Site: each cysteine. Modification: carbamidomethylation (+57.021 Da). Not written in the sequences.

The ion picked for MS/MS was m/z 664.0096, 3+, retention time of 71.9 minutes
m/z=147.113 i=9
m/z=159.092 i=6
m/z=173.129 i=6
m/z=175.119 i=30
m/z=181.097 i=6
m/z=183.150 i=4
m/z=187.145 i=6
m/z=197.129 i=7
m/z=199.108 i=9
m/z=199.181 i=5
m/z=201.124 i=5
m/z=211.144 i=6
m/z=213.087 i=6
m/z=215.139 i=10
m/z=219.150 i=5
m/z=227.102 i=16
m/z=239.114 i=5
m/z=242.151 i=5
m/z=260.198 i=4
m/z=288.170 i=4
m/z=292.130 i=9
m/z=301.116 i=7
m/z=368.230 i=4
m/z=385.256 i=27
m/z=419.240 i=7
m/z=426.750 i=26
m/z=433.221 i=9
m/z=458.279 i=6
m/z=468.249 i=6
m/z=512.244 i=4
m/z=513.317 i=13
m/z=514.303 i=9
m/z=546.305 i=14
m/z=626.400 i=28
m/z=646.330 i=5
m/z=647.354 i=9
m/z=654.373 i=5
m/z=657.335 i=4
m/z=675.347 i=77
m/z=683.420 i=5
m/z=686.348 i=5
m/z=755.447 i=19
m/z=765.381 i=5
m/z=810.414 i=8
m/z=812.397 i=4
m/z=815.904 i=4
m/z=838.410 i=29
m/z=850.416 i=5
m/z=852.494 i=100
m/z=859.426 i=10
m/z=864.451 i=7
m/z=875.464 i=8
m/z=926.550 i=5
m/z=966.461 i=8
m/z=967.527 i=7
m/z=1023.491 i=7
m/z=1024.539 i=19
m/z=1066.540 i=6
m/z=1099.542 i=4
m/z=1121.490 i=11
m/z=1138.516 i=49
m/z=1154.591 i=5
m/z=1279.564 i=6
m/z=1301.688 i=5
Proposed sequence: RFEIEYQGDPELQPIR, probability 0.99
Modifications: none | Formula: C89H136N24O28 | Monoisotopic mass: 1988.9956 Da | Error: +5.7 ppm | Share of listed intensity explained: 75% | Bonds covered: 12 of 15 | Protein match: Sphingomyelin phosphodiesterase 4 (SMPD4, Q9NXE4) | Species: Homo sapiens | Precursor neutral mass: 1989.007 Da
What each peak is: y1 = 175.119, y3 = 385.256, y4 = 513.317, y5 = 626.400, y6 = 755.447, y7 = 852.494, y7^2 = 426.750, y8 = 967.527, y9 = 1024.539, b3 = 433.221, b4 = 546.305, b5 = 675.347, b6 = 838.410, b7 = 966.461, b8 = 1023.491, b8^2 = 512.244, b9 = 1138.516, y3-NH3 = 368.230, b5-H2O = 657.335, b9-NH3 = 1121.490, a5 = 647.354, a6 = 810.414, PI-CO internal = 183.150, PE-CO internal = 199.108, PI internal = 211.144, DP internal = 213.087, PE internal = 227.102, LQ internal = 242.151, YQ internal = 292.130, QGD internal = 301.116, PELQ internal = 468.249

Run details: Sample species: Homo sapiens. Conditions of this sample: material: cells; extract: anti-Flag immunoprecipitation. The digestion used trypsin. Acquisition: HCD on Q Exactive HF.